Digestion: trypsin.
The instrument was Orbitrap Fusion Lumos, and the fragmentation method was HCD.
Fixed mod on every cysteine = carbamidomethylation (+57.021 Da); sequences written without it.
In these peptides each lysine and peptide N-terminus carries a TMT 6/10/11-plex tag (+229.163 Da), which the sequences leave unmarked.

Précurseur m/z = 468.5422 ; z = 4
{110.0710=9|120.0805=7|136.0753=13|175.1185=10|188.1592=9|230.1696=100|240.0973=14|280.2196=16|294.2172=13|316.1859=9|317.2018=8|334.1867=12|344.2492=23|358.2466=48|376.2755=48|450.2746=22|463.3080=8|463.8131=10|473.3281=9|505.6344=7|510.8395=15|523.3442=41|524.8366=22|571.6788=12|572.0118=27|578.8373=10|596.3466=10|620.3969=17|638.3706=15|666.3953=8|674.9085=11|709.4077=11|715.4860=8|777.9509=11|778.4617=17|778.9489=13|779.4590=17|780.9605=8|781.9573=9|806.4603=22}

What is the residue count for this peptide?
It contains 10 residues.

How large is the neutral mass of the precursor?
Taking the proton mass 1.00728 off the m/z and then multiplying by 4 gives 1870.140 Da.

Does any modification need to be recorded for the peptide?
No, nothing to report.

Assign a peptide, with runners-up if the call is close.
KQPPRPADFK (prob. 0.99)

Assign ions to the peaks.
imm(F) = 120.0805; tag ion = 230.1696; b1²⁺ = 294.2172; b2²⁺ = 358.2466; y1 = 376.2755; b8³⁺ = 450.2746; y2 = 523.3442; b5-NH3²⁺ = 524.8366; y8²⁺ = 578.8373; y3 = 638.3706; b8-NH3²⁺ = 666.3953; b8²⁺ = 674.9085; y4 = 709.4077; b2 = 715.4860; y5 = 806.4603

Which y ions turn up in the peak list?
y1, y2, y3, y4, y5 and y8.